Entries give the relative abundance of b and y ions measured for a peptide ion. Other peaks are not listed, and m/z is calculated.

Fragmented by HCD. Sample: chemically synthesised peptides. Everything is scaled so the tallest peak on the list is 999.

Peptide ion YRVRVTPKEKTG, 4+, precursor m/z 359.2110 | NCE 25
177.087;70 "y2"
259.157;20 "b6+++"
287.168;20 "y8+++"
288.174;50 "b4++"
305.182;60 "y3"
320.172;10 "b2"
330.190;130 "y6++"
334.207;160 "b8+++"
337.708;30 "b5++"
372.224;10 "y10+++"
377.221;60 "b9+++"
380.714;10 "y7++"
388.232;999 "b6++"
419.919;340 "b10+++"
434.225;340 "y4"
436.759;50 "b7++"
453.602;140 "b11+++"
500.806;150 "b8++"
562.320;80 "y5"
565.327;70 "b9++"
629.375;20 "b10++"

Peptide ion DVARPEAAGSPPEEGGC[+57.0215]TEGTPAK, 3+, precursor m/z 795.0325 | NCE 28
147.113;40 "y1"
215.103;30 "b2"
315.203;160 "y3"
405.709;30 "b8++"
434.220;20 "b9++"
442.241;40 "b4"
473.272;40 "y5"
477.736;40 "b10++"
602.314;30 "y6"
666.790;60 "y13++"
668.336;20 "b6"
703.362;30 "y7"
703.831;20 "b14++"
715.317;999 "y14++"
739.373;30 "b7"
810.410;60 "b8"
867.432;80 "b9"
920.414;40 "y9"
954.464;609 "b10"
977.436;140 "y10"
1106.478;60 "y11"
1235.521;30 "y12"
1277.612;20 "b13"
1332.574;100 "y13"
1429.626;20 "y14"

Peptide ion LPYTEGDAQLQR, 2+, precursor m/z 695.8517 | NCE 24
175.119;40 "y1"
211.144;130 "b2"
303.178;40 "y2"
374.207;120 "b3"
416.262;40 "y3"
458.728;20 "y8++"
475.255;70 "b4"
544.320;40 "y4"
590.783;110 "y10++"
604.298;90 "b5"
615.357;130 "y5"
639.310;999 "y11++"
730.384;50 "y6"
776.346;60 "b7"
787.406;310 "y7"
916.448;230 "y8"
975.442;30 "b9"
1017.496;320 "y9"
1180.559;270 "y10"
1277.612;30 "y11"

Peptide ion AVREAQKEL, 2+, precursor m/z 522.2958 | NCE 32
132.102;50 "y1"
171.113;20 "b2"
261.145;30 "y2"
327.214;50 "b3"
389.239;100 "y3"
392.227;50 "b7++"
456.257;50 "b4"
456.749;999 "b8++"
527.294;190 "b5"
655.352;779 "b6"
783.447;480 "b7"
873.479;30 "y7"
912.490;20 "b8"

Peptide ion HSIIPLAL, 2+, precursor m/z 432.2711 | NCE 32
132.102;400 "y1"
203.139;230 "y2"
225.098;190 "b2"
274.663;60 "b5++"
338.182;320 "b3"
451.266;999 "b4"
548.319;100 "b5"
661.403;210 "b6"
732.440;40 "b7"

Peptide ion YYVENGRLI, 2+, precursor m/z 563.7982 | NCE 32
132.102;20 "y1"
245.186;20 "y2"
327.134;360 "b2"
401.287;10 "y3"
426.202;10 "b3"
458.309;80 "y4"
572.352;280 "y5"
701.394;549 "y6"
800.462;999 "y7"
882.410;10 "b7"
963.526;190 "y8"

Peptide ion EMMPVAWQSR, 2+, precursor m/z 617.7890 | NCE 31
175.119;100 "y1"
261.090;310 "b2"
262.151;60 "y2"
390.210;70 "y3"
422.227;210 "y7++"
487.747;40 "y8++"
576.289;180 "y4"
647.326;400 "y5"
746.394;150 "y6"
843.447;999 "y7"
974.488;120 "y8"

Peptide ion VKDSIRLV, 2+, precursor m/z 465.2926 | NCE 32
118.086;40 "y1"
228.171;40 "b2"
343.198;20 "b3"
350.211;10 "b6++"
387.271;20 "y3"
406.753;20 "b7++"
415.758;300 "y7++"
500.355;30 "y4"
587.388;260 "y5"
702.414;999 "y6"
830.509;100 "y7"

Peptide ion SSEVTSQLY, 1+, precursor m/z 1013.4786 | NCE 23
182.081;20 "y1"
295.165;40 "y2"
304.114;60 "b3"
403.182;150 "b4"
423.224;130 "y3"
504.230;250 "b5"
510.256;140 "y4"
591.262;120 "b6"
611.304;240 "y5"
710.372;80 "y6"
719.321;490 "b7"
832.405;999 "b8"
839.415;30 "y7"

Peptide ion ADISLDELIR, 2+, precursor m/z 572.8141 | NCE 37
175.119;260 "y1"
187.071;150 "b2"
288.203;60 "y2"
300.155;50 "b3"
387.187;50 "b4"
401.287;110 "y3"
530.330;340 "y4"
645.357;450 "y5"
758.441;360 "y6"
845.473;999 "y7"
958.557;110 "y8"
1073.584;30 "y9"

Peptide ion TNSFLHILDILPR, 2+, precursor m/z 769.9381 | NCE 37
175.119;380 "y1"
216.098;410 "b2"
272.172;330 "y2"
303.130;370 "b3"
385.256;190 "y3"
450.198;50 "b4"
488.801;180 "y8++"
498.340;999 "y4"
563.282;60 "b5"
613.367;280 "y5"
700.341;100 "b6"
726.451;869 "y6"
813.425;70 "b7"
839.535;779 "y7"
976.594;859 "y8"
1041.536;80 "b9"
1089.678;380 "y9"
1236.746;80 "y10"
1323.778;80 "y11"

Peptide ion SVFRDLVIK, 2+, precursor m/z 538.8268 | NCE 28
147.113;719 "y1"
187.108;70 "b2"
260.197;529 "y2"
359.265;40 "y3"
359.698;60 "b6++"
409.232;40 "b7++"
445.777;50 "y7++"
472.349;140 "y4"
490.277;20 "b4"
495.311;20 "y8++"
587.376;20 "y5"
605.304;200 "b5"
718.388;250 "b6"
817.457;999 "b7"
890.546;70 "y7"
930.541;529 "b8"

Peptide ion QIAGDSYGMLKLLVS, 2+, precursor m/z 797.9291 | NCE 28
106.050;50 "y1"
205.118;410 "y2"
242.150;729 "b2"
313.187;320 "b3"
485.235;160 "b5"
559.381;240 "y5"
582.790;80 "b11++"
639.332;599 "b12++"
672.465;110 "y6"
695.874;260 "b13++"
745.408;310 "b14++"
803.506;120 "y7"
860.527;290 "y8"
923.393;190 "b9"
1023.591;220 "y9"
1110.623;200 "y10"
1282.671;220 "y12"
1353.708;999 "y13"
1390.740;110 "b13"

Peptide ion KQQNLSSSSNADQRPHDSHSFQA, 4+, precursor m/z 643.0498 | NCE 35
218.114;280 "y2"
250.135;110 "b4++"
257.161;90 "b2"
306.677;180 "b5++"
350.193;310 "b6++"
365.182;60 "y3"
385.219;170 "b3"
393.709;10 "b7++"
437.206;50 "y11+++"
452.214;40 "y4"
499.262;999 "b4"
537.242;40 "y14+++"
566.252;90 "y15+++"
573.281;60 "b11++"
589.273;100 "y5"
591.276;20 "y10++"
612.346;519 "b5"
624.274;30 "y17+++"
653.284;30 "y18+++"
655.305;350 "y11++"
676.305;170 "y6"
699.378;230 "b6"
706.662;60 "b19+++"
712.819;210 "y12++"
735.672;80 "b20+++"
748.337;270 "y13++"
786.410;140 "b7"
791.332;50 "y7"
805.359;340 "y14++"
821.401;30 "b15++"
848.875;290 "y15++"
873.442;80 "b8"
892.391;210 "y16++"
928.391;40 "y8"
935.907;260 "y17++"
947.444;120 "b17++"
960.474;40 "b9"
979.423;130 "y18++"
1025.443;80 "y9"